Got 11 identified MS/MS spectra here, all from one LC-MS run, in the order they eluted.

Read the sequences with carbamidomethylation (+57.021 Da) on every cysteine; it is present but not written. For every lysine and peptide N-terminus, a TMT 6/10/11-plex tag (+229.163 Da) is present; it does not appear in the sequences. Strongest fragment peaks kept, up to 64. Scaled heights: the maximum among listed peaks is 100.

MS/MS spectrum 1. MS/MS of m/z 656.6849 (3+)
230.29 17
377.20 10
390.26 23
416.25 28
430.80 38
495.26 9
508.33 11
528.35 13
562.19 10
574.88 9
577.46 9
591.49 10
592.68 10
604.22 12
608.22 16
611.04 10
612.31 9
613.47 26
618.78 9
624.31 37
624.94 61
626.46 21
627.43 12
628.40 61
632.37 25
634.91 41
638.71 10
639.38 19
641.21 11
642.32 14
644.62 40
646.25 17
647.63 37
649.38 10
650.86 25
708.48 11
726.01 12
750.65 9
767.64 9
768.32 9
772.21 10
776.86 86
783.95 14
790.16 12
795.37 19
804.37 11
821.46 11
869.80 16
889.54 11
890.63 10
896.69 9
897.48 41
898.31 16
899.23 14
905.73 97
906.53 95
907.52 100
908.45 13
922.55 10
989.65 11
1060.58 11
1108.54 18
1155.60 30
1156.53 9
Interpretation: CQNYLAESKPSGR
Conf.: secure, 99%
Could also be: nothing close
Ion assignments:
* 390.26 = b1
* 416.25 = y4
* 430.80 = y6^2
* 495.26 = y7^2
* 632.37 = b3
* 650.86 = precursor-18^3
* 726.01 = y11^2
* 776.86 = b9^2
* 790.16 = y12^2
* 795.37 = b4
* 897.48 = b12^2
* 989.65 = y7
* 1060.58 = y8
* 1108.54 = b7

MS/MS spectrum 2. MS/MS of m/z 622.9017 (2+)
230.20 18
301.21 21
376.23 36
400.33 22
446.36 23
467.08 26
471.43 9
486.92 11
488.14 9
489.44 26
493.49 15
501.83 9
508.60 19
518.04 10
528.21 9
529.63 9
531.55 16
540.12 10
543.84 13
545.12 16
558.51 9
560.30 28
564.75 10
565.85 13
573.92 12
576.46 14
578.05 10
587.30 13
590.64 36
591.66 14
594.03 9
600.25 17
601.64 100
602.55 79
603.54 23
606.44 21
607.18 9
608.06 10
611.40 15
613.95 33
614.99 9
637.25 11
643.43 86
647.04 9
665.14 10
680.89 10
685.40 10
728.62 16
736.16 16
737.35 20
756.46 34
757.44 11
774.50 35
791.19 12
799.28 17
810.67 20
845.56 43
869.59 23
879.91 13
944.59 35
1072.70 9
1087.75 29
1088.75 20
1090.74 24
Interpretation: AVAGDIIK
Conf.: secure, 99%
Could also be: nothing close
Ion assignments:
* 301.21 = b1
* 376.23 = y1
* 400.33 = b2
* 471.43 = b3
* 489.44 = y2
* 613.95 = precursor-18^2
* 643.43 = b5
* 756.46 = b6
* 757.44 = b6 isotope
* 774.50 = y5
* 845.56 = y6
* 869.59 = b7
* 944.59 = y7

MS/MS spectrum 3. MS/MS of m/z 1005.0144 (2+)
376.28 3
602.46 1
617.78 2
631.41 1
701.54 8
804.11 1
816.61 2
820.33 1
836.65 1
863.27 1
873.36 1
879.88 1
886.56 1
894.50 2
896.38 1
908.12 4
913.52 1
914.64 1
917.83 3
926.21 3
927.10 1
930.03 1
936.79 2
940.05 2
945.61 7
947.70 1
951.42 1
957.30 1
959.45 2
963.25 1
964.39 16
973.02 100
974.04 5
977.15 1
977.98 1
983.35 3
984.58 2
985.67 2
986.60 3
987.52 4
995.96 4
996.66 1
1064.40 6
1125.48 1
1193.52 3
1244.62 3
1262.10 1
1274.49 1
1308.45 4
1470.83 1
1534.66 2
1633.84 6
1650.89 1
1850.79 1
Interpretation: ENGTGNM(ox)DEDLLVK
Conf.: secure, 99%
Could also be: nothing close
Ion assignments:
* 376.28 = y1
* 701.54 = y4
* 816.61 = y5
* 945.61 = y6
* 995.96 = precursor-18^2
* 1064.40 = b8
* 1193.52 = b9
* 1308.45 = b10
* 1534.66 = b12

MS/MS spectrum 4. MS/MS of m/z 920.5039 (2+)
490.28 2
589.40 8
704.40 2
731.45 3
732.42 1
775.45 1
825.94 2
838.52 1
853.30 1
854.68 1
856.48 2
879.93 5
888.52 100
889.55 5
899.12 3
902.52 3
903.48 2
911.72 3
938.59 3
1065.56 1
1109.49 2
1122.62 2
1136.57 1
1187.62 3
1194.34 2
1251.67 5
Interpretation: VQNM(ox)ALYADVGGK
Conf.: probable, 90%
Could also be: nothing close
Ion assignments:
* 490.28 = y3
* 589.40 = y4
* 704.40 = y5
* 902.52 = b6
* 903.48 = b6 isotope
* 911.72 = precursor-18^2
* 938.59 = y7
* 1065.56 = b7
* 1136.57 = b8

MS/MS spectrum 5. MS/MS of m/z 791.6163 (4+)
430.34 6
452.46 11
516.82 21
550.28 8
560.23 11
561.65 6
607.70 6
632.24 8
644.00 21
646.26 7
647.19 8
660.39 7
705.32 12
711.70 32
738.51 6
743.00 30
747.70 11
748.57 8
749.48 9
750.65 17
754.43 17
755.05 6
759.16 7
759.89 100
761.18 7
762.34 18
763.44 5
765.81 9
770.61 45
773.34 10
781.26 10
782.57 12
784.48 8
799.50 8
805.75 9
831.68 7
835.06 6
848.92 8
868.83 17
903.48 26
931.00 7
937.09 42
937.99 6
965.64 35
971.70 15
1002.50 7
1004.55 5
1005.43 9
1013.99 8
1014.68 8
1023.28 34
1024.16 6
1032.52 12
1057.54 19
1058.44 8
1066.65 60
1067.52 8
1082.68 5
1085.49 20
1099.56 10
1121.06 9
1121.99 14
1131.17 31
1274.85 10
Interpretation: TVMDGGLESDGPNMTENGLEDESRPQR
Conf.: probable, 90%
Could also be: nothing close
Ion assignments:
* 430.34 = b2
* 711.70 = y19^3
* 743.00 = b13-18^2
* 754.43 = y6-18 or y20^3
* 765.81 = y13^2
* 831.68 = y14^2
* 903.48 = b7
* 937.09 = y16^2
* 965.64 = y17^2
* 1004.55 = a8
* 1013.99 = y18-18^2
* 1023.28 = y18^2
* 1032.52 = b8
* 1057.54 = y19-18^2
* 1066.65 = y19^2
* 1121.99 = y20-18^2
* 1131.17 = y20^2

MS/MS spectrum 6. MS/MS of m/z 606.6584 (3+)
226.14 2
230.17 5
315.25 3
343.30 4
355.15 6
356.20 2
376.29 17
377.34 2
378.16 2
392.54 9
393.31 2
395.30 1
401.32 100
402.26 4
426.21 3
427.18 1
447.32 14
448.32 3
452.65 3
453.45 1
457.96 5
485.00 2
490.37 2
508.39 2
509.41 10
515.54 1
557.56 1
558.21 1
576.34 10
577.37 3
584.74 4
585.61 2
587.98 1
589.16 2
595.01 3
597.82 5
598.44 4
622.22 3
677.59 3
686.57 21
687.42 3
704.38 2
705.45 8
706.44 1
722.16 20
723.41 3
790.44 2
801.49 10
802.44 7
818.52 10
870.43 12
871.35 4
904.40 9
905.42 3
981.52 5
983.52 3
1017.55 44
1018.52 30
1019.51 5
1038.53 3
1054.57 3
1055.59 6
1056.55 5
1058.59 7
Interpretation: CVNWDLPQEAK
Conf.: secure, 99%
Could also be: nothing close
Ion assignments:
* 376.29 = y1
* 377.34 = y1 isotope
* 401.32 = y5^2
* 447.32 = y2
* 448.32 = y2 isotope
* 457.96 = y6^2
* 509.41 = b6^2
* 576.34 = y3
* 577.37 = y3 isotope
* 686.57 = b9^2
* 722.16 = b10^2
* 801.49 = y5
* 802.44 = y5 isotope
* 904.40 = b5
* 905.42 = b5 isotope
* 1017.55 = b6
* 1018.52 = b6 isotope

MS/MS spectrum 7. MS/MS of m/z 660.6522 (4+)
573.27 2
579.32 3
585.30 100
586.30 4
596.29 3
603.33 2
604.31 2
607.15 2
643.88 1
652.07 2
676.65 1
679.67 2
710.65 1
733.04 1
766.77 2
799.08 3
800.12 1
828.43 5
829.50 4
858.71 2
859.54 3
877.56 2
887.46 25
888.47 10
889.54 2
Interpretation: LTCAPDPSTVRPVAVLKK
Conf.: probable, 90%
Could also be: nothing close
Ion assignments:
* 585.30 = y12^3
* 604.31 = b3
* 887.46 = b6
* 888.47 = b6 isotope

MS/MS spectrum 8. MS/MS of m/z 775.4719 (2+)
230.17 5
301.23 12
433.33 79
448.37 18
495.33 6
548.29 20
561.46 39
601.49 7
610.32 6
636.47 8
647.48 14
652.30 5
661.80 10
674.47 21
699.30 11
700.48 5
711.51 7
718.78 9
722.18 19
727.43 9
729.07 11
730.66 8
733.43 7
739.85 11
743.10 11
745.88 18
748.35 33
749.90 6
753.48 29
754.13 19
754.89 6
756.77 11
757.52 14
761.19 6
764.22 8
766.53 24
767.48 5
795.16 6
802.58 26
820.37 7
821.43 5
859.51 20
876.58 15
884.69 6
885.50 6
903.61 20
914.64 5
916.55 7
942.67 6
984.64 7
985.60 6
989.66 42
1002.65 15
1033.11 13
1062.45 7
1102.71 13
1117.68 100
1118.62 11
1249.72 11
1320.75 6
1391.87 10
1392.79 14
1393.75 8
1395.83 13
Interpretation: AFLLQTVDGK
Conf.: secure, 99%
Could also be: nothing close
Ion assignments:
* 301.23 = b1
* 433.33 = y2
* 448.37 = b2
* 495.33 = y7^2
* 548.29 = y3
* 561.46 = b3
* 647.48 = y4
* 674.47 = b4
* 748.35 = y5
* 766.53 = precursor-18^2
* 802.58 = b5
* 859.51 = y6-17
* 876.58 = y6
* 885.50 = b6-18
* 903.61 = b6
* 984.64 = b7-18
* 989.66 = y7
* 1002.65 = b7
* 1102.71 = y8
* 1117.68 = b8
* 1118.62 = b8 isotope
* 1249.72 = y9

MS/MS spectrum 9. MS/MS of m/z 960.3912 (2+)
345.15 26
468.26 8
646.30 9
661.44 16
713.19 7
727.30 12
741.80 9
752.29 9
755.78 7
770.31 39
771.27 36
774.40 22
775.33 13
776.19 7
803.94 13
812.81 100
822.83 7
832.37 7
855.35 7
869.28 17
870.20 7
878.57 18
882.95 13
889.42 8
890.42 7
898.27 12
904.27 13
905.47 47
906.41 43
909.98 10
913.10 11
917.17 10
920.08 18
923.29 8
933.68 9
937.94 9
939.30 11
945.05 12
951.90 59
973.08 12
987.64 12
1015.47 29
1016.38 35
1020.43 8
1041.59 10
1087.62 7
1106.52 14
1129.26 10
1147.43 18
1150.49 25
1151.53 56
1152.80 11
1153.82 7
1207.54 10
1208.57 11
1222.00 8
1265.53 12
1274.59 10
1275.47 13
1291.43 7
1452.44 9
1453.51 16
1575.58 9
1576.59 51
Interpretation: DPGM(ox)GAMGGMGGGMGGGMF
Conf.: probable, 90%
Could also be: nothing close
Ion assignments:
* 345.15 = b1
* 468.26 = y5
* 646.30 = b4
* 713.19 = y8
* 752.29 = y9-18
* 770.31 = y9
* 774.40 = b6
* 775.33 = b6 isotope
* 905.47 = b7
* 1015.47 = y12
* 1150.49 = b10
* 1207.54 = b11
* 1274.59 = y15
* 1575.58 = y18

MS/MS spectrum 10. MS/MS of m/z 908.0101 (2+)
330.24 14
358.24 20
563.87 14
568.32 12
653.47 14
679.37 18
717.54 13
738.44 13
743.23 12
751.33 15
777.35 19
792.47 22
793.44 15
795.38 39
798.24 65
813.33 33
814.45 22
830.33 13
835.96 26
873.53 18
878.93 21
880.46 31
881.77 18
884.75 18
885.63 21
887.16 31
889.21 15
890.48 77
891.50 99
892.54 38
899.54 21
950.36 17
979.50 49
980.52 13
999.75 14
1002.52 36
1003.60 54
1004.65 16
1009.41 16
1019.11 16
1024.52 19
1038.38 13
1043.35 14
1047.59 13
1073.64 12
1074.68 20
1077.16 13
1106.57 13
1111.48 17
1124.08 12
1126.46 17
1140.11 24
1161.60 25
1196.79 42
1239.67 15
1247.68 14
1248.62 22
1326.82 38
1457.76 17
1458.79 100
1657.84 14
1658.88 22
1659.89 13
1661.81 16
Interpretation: GAPLSSAPILGGWFGR
Conf.: probable, 90%
Could also be: nothing close
Ion assignments:
* 330.24 = a2
* 358.24 = b2
* 568.32 = b4
* 679.37 = y6
* 792.47 = y7
* 793.44 = y7 isotope
* 795.38 = b7-18
* 813.33 = b7
* 814.45 = b7 isotope
* 1002.52 = y9
* 1073.64 = y10
* 1247.68 = y12
* 1457.76 = y14

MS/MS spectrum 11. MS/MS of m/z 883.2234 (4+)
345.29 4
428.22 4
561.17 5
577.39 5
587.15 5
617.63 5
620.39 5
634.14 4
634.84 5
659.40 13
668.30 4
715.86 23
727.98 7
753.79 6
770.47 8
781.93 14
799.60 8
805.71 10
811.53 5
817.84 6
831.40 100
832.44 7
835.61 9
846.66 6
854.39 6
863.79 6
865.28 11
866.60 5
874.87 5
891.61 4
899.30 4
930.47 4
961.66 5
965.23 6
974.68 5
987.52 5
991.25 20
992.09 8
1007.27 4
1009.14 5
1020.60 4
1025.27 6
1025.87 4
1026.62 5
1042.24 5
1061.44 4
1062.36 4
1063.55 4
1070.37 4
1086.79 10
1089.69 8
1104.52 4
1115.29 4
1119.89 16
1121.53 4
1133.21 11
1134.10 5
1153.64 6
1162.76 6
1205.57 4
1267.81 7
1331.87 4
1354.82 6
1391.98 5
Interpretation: LINNAITALLSQEGDVVASNAELESQFQAVR
Conf.: probable, 90%
Could also be: nothing close
Ion assignments:
* 345.29 = y3
* 620.39 = y5
* 835.61 = y7
* 991.25 = b17^2
* 1025.27 = y19^2
* 1026.62 = b18^2
* 1162.76 = b21^2
* 1331.87 = y25^2

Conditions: Sample species: Homo sapiens. Experimental condition: fraction: 5. Enzymatic digestion was performed using trypsin. These are CID spectra acquired on Orbitrap Fusion Lumos. The fragment scans are low resolution (about ±0.5 m/z).